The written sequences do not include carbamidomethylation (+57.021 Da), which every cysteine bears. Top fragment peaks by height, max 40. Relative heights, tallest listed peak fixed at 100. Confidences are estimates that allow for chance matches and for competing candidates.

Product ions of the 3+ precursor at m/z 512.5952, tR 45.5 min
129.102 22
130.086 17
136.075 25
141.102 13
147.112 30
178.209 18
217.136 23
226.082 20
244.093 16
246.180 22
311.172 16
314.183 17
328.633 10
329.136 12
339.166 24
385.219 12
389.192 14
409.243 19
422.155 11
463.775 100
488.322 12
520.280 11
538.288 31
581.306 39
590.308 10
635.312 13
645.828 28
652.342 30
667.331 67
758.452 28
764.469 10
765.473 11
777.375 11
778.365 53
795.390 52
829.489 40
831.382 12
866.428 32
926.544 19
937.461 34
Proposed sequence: ENLK[+114.0429]AAQEEYVK (secure, 99%)
Molecular formula: C66H106N18O24 | Calculated mass: 1534.7627 Da | Mass error: +0.7 ppm | Explained intensity: 63% | Cleavages seen: 10 of 11 | Taxon: Homo sapiens | Precursor neutral mass: 1534.764 Da | Stretches of unproven order: E1-N2
Fragment matches:
- y1-H2O+, 129.102
- y1-NH3+, 130.086
- imm Y, 136.075
- y1+, 147.112
- b2-H2O+, 226.082
- b2+, 244.093
- y2+, 246.180
- internal K[+114.0429]A, 314.183
- b3-H2O+, 339.166
- internal K[+114.0429]AA, 385.219
- y6-H2O++, 389.192
- y3+, 409.243
- internal EEY, 422.155
- y4-H2O+, 520.280
- y4+, 538.288
- b4-H2O+, 581.306
- y9++, 590.308
- b5-H2O+, 652.342
- y5+, 667.331
- y6-H2O+, 777.375
- y6-NH3+, 778.365
- y6+, 795.390
- y7+, 866.428
- y8+, 937.461

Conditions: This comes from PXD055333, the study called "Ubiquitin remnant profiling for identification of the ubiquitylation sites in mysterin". The material is from Homo sapiens. The sample: strain: HEK293T; material: cells; genotype: mysterin RING finger and RZ finger mutant (H4014N/H4509A) overexpression; extract: K-ε-GG ubiquitin remnant peptide enrichment. The sample was digested using trypsin. Recorded with HCD fragmentation (instrument: Orbitrap Fusion Lumos).